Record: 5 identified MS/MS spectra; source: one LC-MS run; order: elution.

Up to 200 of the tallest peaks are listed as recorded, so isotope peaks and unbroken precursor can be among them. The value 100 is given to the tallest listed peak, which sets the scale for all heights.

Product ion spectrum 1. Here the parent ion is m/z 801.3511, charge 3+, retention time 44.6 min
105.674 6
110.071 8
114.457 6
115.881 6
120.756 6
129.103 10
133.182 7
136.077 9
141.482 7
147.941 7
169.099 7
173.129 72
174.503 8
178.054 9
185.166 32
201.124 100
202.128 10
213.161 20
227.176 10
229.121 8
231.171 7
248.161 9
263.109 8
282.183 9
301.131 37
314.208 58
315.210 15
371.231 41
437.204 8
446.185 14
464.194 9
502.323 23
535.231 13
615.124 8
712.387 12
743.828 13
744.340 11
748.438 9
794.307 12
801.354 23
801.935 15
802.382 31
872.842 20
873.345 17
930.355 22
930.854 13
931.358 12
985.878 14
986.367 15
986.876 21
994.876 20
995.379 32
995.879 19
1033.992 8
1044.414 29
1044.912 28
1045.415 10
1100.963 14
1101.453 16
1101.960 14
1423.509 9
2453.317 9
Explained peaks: 110.071: imm. H, 129.103: y1-H2O, 136.077: imm. Y, 173.129: a2, 185.166: LV-CO internal, 201.124: b2, 202.128: b2+i, 213.161: LV internal, 227.176: LL internal, 248.161: y2, 314.208: b3, 315.210: b3+i, 872.842: y15²⁺, 873.345: y15²⁺+i, 930.355: y16²⁺, 930.854: y16²⁺+i, 931.358: y16²⁺+2i, 985.878: y17-H2O²⁺, 986.367: y17-NH3²⁺, 986.876: y17-NH3²⁺+i, 994.876: y17²⁺, 995.379: y17²⁺+i, 995.879: y17²⁺+2i, 1044.414: y18²⁺, 1044.912: y18²⁺+i, 1045.415: y18²⁺+2i, 1100.963: y19²⁺
Candidate: SLLVEDSAYDC[+57.0215]SC[+57.0215]SGKDHETK via the M+1 peak - 90%
Theoretical neutral mass: 2400.0210 Da
Backbone bonds with an ion: 6 of 20

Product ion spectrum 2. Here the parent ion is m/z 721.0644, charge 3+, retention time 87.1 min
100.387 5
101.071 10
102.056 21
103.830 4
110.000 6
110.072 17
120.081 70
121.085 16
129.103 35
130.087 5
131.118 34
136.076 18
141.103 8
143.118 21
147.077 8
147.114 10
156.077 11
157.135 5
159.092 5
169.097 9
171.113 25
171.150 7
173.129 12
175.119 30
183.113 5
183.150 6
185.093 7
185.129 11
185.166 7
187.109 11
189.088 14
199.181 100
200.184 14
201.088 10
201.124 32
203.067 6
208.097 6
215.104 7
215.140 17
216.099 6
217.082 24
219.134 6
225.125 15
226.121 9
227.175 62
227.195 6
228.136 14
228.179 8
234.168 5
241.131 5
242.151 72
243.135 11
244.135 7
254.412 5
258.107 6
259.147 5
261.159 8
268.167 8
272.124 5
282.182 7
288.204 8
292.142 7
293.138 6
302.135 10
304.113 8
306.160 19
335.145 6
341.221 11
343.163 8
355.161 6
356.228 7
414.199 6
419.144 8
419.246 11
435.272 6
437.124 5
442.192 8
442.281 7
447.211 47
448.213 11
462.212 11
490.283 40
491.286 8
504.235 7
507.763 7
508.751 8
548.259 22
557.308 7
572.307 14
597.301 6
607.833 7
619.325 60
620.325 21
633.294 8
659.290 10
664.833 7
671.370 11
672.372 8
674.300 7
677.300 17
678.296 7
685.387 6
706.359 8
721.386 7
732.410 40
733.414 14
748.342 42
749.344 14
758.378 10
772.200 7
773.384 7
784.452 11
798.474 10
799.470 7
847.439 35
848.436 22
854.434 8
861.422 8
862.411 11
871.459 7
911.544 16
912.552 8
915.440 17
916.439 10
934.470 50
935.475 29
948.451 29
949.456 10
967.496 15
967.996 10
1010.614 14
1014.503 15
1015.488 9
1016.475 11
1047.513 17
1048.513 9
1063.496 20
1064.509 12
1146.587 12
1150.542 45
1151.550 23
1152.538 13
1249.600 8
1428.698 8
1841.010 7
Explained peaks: 102.056: imm. E, 175.119: y1, 199.181: a2, 200.184: a2+i, 227.175: b2, 228.179: b2+i, 304.113: SES internal, 306.160: y2, 341.221: ILN internal, 356.228: LNK internal, 419.144: SESD internal, 419.246: y3, 490.283: y4, 491.286: y4+i, 619.325: y5, 620.325: y5+i, 706.359: b13-NH3²⁺, 732.410: y6, 733.414: y6+i, 798.474: b7, 799.470: b7+i, 847.439: y7, 848.436: y7+i, 871.459: b16²⁺, 911.544: b8, 912.552: b8+i, 934.470: y8, 935.475: y8+i, 967.496: y17²⁺, 967.996: y17²⁺+i, 1010.614: b9, 1063.496: y9, 1064.509: y9+i, 1150.542: y10, 1151.550: y10+i, 1249.600: y11
Candidate: IILNKTDLVSESDIEALMR via the M+1 peak - 90%
Theoretical neutral mass: 2159.1508 Da
Backbone bonds with an ion: 13 of 18

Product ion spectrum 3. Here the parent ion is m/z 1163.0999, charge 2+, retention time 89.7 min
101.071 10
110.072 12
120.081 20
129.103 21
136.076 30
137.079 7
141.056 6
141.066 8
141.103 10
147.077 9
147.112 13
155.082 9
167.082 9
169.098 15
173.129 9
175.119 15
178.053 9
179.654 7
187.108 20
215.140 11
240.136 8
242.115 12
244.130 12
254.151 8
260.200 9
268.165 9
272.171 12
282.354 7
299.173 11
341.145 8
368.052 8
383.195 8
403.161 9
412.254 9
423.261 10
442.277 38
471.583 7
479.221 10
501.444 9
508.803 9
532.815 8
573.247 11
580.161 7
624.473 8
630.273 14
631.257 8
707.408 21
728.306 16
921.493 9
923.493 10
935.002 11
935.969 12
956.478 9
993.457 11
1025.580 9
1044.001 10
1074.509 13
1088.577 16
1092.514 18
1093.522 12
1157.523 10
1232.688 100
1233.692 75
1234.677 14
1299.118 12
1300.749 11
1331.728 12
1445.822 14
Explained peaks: 129.103: y1-H2O, 136.076: imm. Y, 137.079: imm. Y+i, 147.112: y1, 155.082: b2, 242.115: b3, 260.200: y2, 423.261: y3, 630.273: b7, 707.408: y6, 921.493: y8, 993.457: b10, 1074.509: b11-H2O, 1092.514: b11, 1093.522: b11+i, 1232.688: y11, 1233.692: y11+i
Candidate: GPSSSVDSYLVPITVDNGIYLK via the M+1 peak - 90%
Theoretical neutral mass: 2323.1947 Da
Backbone bonds with an ion: 10 of 21

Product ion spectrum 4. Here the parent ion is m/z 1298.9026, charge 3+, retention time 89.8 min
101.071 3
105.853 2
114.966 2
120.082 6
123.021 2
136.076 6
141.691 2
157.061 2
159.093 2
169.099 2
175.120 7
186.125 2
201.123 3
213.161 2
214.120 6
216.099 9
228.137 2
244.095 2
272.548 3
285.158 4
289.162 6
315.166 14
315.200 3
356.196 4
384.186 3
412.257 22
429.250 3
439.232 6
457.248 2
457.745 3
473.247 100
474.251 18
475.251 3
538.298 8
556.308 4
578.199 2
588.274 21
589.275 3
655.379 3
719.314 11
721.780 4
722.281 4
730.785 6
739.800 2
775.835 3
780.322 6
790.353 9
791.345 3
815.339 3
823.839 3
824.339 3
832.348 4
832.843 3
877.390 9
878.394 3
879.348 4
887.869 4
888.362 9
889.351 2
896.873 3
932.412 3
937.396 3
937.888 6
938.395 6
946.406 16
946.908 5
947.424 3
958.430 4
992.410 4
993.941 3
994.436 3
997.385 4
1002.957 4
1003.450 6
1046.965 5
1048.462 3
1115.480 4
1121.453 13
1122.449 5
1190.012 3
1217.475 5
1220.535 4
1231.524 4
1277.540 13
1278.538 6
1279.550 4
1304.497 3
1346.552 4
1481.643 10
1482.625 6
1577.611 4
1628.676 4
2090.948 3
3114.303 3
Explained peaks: 101.071: imm. Q, 120.082: imm. F, 136.076: imm. Y, 175.120: y1, 201.123: LS internal, 213.161: VL internal, 216.099: SQ internal, 289.162: y2, 315.166: VSQ internal, 473.247: y4, 474.251: y4+i, 475.251: y4+2i, 588.274: y5, 589.275: y5+i, 719.314: y6, 730.785: b15-H2O²⁺, 739.800: b15²⁺, 780.322: b16-H2O²⁺, 790.353: y7, 823.839: b17-H2O²⁺, 824.339: b17-H2O²⁺+i, 877.390: y8, 878.394: y8+i, 887.869: b18-H2O²⁺, 888.362: b18-NH3²⁺, 896.873: b18²⁺, 937.396: b19-H2O²⁺, 937.888: b19-NH3²⁺, 938.395: b19-NH3²⁺+i, 946.406: b19²⁺, 946.908: b19²⁺+i, 992.410: y9, 993.941: b20-H2O²⁺, 994.436: b20-NH3²⁺, 997.385: b10, 1002.957: b20²⁺, 1121.453: y10, 1122.449: y10+i, 1217.475: b12, 1220.535: y11, 1277.540: y12, 1278.538: y12+i, 1279.550: y12+2i, 1304.497: b13, 1481.643: y14, 1628.676: y15
Candidate: SDGNSNGHLDGYSSSVSQVLSSSFGFGVEDSAMDPSNR via the M+1 peak - 99%
Theoretical neutral mass: 3892.6718 Da
Backbone bonds with an ion: 20 of 37

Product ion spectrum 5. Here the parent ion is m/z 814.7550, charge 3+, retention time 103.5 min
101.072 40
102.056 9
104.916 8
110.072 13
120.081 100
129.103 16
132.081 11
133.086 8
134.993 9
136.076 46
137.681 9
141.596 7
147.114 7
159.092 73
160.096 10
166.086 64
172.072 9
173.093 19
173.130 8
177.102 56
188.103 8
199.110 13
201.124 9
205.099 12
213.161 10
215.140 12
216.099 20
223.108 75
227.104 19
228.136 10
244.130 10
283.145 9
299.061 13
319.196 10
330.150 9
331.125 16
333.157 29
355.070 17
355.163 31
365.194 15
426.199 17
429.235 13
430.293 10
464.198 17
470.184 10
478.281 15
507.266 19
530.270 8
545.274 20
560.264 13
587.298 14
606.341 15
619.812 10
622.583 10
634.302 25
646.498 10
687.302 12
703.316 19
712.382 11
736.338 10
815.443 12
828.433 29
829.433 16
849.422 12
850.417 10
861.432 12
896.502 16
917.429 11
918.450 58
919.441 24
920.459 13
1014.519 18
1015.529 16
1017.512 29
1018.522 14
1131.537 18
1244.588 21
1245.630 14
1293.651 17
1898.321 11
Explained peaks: 110.072: imm. H, 120.081: imm. F, 159.092: imm. W, 160.096: imm. W+i, 166.086: y1, 188.103: a2, 205.099: y2-H2O, 216.099: b2, 223.108: y2, 228.136: AVG internal, 331.125: b3, 365.194: GHAV internal, 429.235: TIVD internal, 530.270: y5, 587.298: y6, 703.316: b7, 828.433: y9, 829.433: y9+i, 917.429: b9, 1014.519: y10, 1015.529: y10+i, 1131.537: b11
Candidate: TNDPAGFTIVDLLAWGALGHAVGF - 90%
Theoretical neutral mass: 2441.2379 Da
Mass error: +2.1 ppm
Backbone bonds with an ion: 11 of 23

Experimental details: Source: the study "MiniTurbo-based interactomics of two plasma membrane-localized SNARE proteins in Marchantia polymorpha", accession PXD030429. Taxon: Marchantia polymorpha. Cleavage enzyme: trypsin. The instrument was Q Exactive, and the fragmentation method was HCD.